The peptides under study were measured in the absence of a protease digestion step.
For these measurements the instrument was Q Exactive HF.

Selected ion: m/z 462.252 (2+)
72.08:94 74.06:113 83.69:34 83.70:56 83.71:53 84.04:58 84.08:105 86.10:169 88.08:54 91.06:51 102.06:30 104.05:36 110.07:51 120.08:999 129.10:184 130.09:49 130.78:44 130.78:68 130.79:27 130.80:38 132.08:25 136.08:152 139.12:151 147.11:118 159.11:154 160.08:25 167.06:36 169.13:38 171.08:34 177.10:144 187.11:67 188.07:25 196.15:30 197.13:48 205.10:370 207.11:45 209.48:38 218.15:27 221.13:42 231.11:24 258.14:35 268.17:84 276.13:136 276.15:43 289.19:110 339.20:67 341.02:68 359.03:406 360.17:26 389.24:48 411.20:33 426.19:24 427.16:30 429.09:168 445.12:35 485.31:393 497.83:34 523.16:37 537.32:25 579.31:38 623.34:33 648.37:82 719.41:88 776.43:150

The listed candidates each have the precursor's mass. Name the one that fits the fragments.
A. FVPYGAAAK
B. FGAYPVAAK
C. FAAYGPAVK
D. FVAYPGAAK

FGAYPVAAK, option B. Compare the matched b and y ions: 4 for A, 9 for B, 2 for C and 4 for D.

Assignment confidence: very strong
Identified fragments: 72.08 = V immonium; 84.08 = K-NH3 immonium; 120.08 = F immonium; 129.10 = y1-H2O; 130.09 = y1-NH3; 136.08 = Y immonium; 147.11 = y1; 169.13 = internal-PV-CO; 177.10 = a2; 197.13 = internal-PV; 205.10 = b2; 218.15 = y2; 268.17 = internal-PVA; 276.13 = b3; 289.19 = y3; 339.20 = internal-PVAA; 485.31 = y5; 648.37 = y6; 719.41 = y7; 776.43 = y8